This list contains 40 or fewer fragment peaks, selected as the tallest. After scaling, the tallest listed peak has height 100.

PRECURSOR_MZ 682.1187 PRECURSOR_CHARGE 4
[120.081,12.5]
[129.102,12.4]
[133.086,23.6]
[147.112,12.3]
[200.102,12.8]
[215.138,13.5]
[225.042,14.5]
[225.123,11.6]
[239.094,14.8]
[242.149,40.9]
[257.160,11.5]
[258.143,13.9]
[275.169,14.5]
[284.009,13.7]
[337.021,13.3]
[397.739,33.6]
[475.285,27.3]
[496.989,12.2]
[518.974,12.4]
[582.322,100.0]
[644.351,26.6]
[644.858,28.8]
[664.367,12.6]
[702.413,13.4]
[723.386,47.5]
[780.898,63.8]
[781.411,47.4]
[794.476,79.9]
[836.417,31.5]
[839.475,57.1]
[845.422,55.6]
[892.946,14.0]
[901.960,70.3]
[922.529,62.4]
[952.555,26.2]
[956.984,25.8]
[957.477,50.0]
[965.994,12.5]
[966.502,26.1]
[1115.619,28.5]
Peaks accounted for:
* 147.112 = y1 +K
* 275.169 = y2 +Q
* 475.285 = y4 +TV
* 702.413 = y6 +QV
* 839.475 = y7 +H
* 952.555 = y8 +I
* 1115.619 = y9 +Y
* 644.351 = y11 2+ +TA
* 723.386 = y13 2+ +GT
* 780.898 = y14 2+ +D
* 845.422 = y15 2+ +E
* 901.960 = y16 2+ +L
* 965.994 = y17 2+ +Q
* 129.102 = y1-H2O
* 257.160 = y2-H2O
* 258.143 = y2-NH3
* 836.417 = y15-H2O 2+
* 892.946 = y16-H2O 2+
* 956.984 = y17-H2O 2+
* 957.477 = y17-NH3 2+
* 664.367 = b6-H2O
* 242.149 = internal IQ
* 644.858 = y11 2+ iso1
* 966.502 = y17 2+ iso1
Best hit: [Acetyl]-LLEGQVIQLEDGTTAYIHQVTVQK (prob. 0.90)
Mods: acetylation on the N-terminus; Chemical formula: C121H197N31O40; Precursor mass error: +4.5 ppm; Bonds covered: 13 of 23; Observed mass: 2724.446 Da

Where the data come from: Sample origin: Homo sapiens. Digestion enzyme: trypsin. Fragmentation method: HCD.